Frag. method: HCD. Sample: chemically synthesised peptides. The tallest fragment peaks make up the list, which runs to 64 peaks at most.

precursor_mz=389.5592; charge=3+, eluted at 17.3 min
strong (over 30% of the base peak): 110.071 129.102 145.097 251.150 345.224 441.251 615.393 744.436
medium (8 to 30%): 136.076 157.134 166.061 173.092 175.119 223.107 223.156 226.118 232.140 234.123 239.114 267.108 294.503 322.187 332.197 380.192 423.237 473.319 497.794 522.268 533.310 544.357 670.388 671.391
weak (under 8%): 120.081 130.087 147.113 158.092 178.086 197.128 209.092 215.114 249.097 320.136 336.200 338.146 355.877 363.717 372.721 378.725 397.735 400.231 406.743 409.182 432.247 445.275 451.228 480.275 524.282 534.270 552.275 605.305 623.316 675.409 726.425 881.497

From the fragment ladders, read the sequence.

A neutral mass of 1165.656 Da follows from the precursor at m/z 389.5592 with charge 3+.

Reading from the C-terminal end, the y series starts at water plus a proton (19.018):
y1 175.119: +156.101 = R
y2 232.140: +57.021 = G
y3 345.224: +113.084 = L/I
y4 473.319: +128.095 = K
y5 544.357: +71.038 = A
y6 615.393: +71.036 = A
y7 744.436: +129.043 = E
y8 881.497: +137.061 = H
How far from the last y ion to MH+? 285.17 = tentatively V + W, order unknown

Reading from the N-terminal end, the b series starts at a proton (1.007):
b2 173.092: +172.085 = tentatively A + T, order unknown
b4 423.237: +250.145 = tentatively H + L/I, order unknown
b5 552.275: +129.038 = E
b6 623.316: +71.041 = A

Given the precursor mass, the b ion at 173.092 and the y ion at 881.497 break bonds that are 113.08 apart: L/I

From these steps alone: <gap 172.085>LHEAAKLGR. I and L are not distinguished.

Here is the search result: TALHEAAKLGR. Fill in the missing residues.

Gap 172.085 -> TA (172.085)
The whole peptide comes to 1165.657 Da, against 1165.656 measured.

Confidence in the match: 0.99
Fragment ions:
ion	m/z
y1	175.119
y2	232.140
y3	345.224
y4	473.319
y5	544.357
y6	615.393
y7	744.436
y7++	372.721
y8	881.497
y8++	441.251
y8+++	294.503
y9++	497.794
y9+++	332.197
y10++	533.310
y10+++	355.877
b2	173.092
b4	423.237
b5	552.275
b6	623.316
y1-NH3	158.092
y2-NH3	215.114
y7-H2O	726.425
y7-H2O++	363.717
y8-H2O++	432.247
b5-H2O	534.270
b6-H2O	605.305
a2	145.097
a5	524.282
LH-CO internal	223.156
HE-CO internal	239.114
HE-H2O internal	249.097
LH internal	251.150
HE internal	267.108
HEA-H2O internal	320.136
ALH internal	322.187
HEA internal	338.146
LHE internal	380.192
HEAA internal	409.182
ALHE internal	451.228
H immonium	110.071